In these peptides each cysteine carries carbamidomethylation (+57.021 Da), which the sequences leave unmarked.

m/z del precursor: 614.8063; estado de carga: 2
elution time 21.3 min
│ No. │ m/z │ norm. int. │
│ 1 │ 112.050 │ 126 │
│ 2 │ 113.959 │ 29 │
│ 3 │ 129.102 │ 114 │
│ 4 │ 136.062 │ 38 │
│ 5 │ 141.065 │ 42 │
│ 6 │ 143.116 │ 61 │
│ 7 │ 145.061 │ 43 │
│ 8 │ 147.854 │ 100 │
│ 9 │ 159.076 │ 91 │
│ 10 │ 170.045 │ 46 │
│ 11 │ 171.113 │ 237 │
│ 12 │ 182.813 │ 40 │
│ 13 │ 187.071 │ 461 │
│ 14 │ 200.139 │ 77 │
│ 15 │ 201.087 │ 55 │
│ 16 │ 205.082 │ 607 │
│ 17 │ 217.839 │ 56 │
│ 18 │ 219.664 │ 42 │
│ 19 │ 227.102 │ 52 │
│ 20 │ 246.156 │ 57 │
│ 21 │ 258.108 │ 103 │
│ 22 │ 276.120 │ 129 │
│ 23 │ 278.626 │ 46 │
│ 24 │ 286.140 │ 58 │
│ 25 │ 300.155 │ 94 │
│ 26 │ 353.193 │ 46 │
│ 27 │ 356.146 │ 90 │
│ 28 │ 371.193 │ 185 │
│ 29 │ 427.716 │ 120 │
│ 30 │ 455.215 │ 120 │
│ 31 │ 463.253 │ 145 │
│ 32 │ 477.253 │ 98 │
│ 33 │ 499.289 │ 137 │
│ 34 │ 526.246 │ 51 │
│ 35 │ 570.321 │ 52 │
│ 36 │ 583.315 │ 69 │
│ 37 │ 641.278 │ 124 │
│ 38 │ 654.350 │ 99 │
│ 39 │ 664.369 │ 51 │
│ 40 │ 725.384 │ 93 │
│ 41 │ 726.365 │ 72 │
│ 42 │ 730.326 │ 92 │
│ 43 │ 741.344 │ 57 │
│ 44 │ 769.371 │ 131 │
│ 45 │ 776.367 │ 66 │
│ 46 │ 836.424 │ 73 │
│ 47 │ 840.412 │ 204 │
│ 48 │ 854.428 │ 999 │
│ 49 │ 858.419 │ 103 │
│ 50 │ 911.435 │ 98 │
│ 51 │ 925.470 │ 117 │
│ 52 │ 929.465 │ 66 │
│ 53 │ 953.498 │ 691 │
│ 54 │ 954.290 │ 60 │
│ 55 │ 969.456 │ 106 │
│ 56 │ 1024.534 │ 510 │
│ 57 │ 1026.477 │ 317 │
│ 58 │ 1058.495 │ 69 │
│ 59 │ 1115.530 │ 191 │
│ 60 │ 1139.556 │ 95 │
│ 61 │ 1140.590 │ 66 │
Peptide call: LGEAKPEEVADA, firm, 99%
Species: Ferrimicrobium acidiphilum
Measured neutral mass: 1227.598 Da
Termini: one end was not made by the enzyme
Order not fixed by the main ion series: P6-E7
Annotated peaks:
854.428  b8
953.498  b9
205.082  y2
1024.534  b10
187.071  y2-H2O
171.113  b2
840.412  y8-H2O
1115.530  y11
371.193  b4
499.289  b5
276.120  y3
641.278  internal-PEEVAD
455.215  internal-PEEV
427.716  b8++
858.419  y8
258.108  y3-H2O
477.253  b9++
1139.556  b11
300.155  b3
725.384  b7
730.326  y7
356.146  internal-PEE
200.139  internal-AK
836.424  b8-H2O
1058.495  y10
929.465  y9
143.116  a2
286.140  internal-VAD
201.087  internal-EA
227.102  internal-PE

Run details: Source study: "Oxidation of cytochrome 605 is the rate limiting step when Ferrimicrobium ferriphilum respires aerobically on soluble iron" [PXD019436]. The sample under study is from Ferrimicrobium acidiphilum DSM 19497. The sample was digested using trypsin. These are HCD spectra acquired on Orbitrap Fusion.